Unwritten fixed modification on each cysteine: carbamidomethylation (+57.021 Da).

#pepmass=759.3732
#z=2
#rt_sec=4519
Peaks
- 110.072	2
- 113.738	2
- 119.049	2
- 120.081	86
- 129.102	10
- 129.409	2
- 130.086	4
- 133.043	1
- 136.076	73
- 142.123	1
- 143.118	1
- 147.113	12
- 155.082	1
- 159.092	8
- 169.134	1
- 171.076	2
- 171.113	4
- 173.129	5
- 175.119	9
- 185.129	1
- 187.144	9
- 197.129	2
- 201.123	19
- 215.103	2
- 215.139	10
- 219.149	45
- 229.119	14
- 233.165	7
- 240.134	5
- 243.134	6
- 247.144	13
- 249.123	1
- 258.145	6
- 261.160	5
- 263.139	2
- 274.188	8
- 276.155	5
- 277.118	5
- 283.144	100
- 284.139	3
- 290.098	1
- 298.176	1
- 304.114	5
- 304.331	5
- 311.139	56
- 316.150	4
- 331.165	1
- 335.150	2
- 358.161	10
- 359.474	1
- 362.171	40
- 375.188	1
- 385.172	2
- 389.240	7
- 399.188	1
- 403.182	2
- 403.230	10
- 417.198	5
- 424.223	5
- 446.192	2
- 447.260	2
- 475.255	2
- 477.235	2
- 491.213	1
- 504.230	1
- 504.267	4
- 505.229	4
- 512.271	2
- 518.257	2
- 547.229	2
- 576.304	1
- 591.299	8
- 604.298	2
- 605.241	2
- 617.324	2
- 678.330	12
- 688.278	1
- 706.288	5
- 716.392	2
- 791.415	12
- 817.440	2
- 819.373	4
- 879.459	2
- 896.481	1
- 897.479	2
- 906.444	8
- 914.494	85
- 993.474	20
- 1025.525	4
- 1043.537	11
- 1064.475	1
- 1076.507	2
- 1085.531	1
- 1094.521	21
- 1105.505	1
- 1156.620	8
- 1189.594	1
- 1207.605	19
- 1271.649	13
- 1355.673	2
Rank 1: YFLTSDLSSDIEK
Confidence in the match: almost certain, 99%
Runners-up: nothing close
Mods: none
Molecular formula: C68H104N14O25
Error: +1.4 ppm
Intensity explained: 62%
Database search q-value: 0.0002
Precursor neutral mass: 1516.732 Da
Order not fixed by the main ion series: Y1-F2
Matched peaks: 283.14 a2 | 120.08 imm F | 136.08 imm Y | 311.14 b2 | 1094.52 y10 | 993.47 y9 | 201.12 int(LS) | 1207.61 y11 | 229.12 int(DL) | 678.33 y6 | 791.42 y7 | 147.11 y1 | 358.16 int(DIE) | 129.10 y1-18 | 215.14 int(LT) | 187.14 int(LT-28) | 591.30 y5 | 906.44 y8 | 233.17 int(FL-28) | 389.24 y3 | 243.13 int(IE) | 258.15 y2-18 | 173.13 int(LS-28) | 276.16 y2 | 304.11 int(TSD) | 424.22 b3 | 261.16 int(FL) | 417.20 int(LTSD) | 504.27 y4 | 130.09 y1-17 | 316.15 int(SDL) | 197.13 int(LT-18) | 403.18 int(SDLS) | 1076.51 y10-18 | 1189.59 y11-18 | 290.10 int(SSD)

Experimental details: The protease used was trypsin. The measurements were made on Q Exactive.